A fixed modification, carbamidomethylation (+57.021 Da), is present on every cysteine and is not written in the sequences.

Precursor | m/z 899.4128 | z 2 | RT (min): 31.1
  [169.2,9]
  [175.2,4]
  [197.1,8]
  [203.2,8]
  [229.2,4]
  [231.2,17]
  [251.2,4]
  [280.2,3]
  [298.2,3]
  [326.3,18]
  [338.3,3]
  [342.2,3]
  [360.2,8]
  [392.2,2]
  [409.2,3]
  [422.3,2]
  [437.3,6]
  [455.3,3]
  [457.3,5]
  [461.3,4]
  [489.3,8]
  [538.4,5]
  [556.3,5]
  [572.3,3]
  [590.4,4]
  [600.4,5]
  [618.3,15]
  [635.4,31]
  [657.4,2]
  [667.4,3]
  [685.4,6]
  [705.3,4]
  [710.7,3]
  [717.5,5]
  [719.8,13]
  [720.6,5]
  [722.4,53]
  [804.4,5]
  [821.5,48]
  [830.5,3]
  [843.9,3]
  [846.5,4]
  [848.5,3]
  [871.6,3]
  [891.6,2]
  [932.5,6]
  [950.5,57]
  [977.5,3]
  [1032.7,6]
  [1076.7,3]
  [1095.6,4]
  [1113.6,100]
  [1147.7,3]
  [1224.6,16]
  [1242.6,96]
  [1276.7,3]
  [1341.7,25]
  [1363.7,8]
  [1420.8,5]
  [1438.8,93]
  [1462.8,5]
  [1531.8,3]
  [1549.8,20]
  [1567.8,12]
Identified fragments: 175.2: y1 +R, 635.4: y5, 722.4: y6 +S, 821.5: y7 +V, 950.5: y8 +E, 1113.6: y9 +Y, 1242.6: y10 +E, 1341.7: y11 +V, 1438.8: y12 +P, 719.8: y12(2+), 1567.8: y13 +E, 231.2: b2 +TE, 360.2: b3 +E, 457.3: b4 +P, 556.3: b5 +V, 685.4: b6 +E, 848.5: b7 +Y, 977.5: b8 +E, 1076.7: b9 +V, 618.3: y5-17, 705.3: y6-17, 804.4: y7-17, 932.5: y8-18, 1095.6: y9-18, 1224.6: y10-18, 1420.8: y12-18, 1549.8: y13-18, 342.2: b3-18, 667.4: b6-18, 830.5: b7-18, 203.2: a2, 657.4: a6
Ranked matches:
* TEEPVEYEVSPSFER (prob. 99%)
Formula: C79H116N18O30; Calculated mass: 1796.8105 Da; Matched intensity: 82%; Cleavages seen: 10 of 14; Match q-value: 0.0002; Residues the ladder does not order: T1-E2, P11-E14

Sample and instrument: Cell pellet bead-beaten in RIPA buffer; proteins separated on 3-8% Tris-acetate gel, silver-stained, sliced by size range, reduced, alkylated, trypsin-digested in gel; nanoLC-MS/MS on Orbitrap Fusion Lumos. Sample details: run type: fraction series; organism: Candidatus Nanohaloarchaeum antarcticus with Halorubrum lacusprofundi (enrichment co-culture); material: cells (whole cell protein extract); extract: SDS-PAGE gel slice, in-gel trypsin digest; fraction: gel slice 95-175 kDa. The protein sample was treated with trypsin for digestion. The experiment used Orbitrap Fusion Lumos as its mass spectrometer. Expect fragment mass errors of up to 0.5 m/z.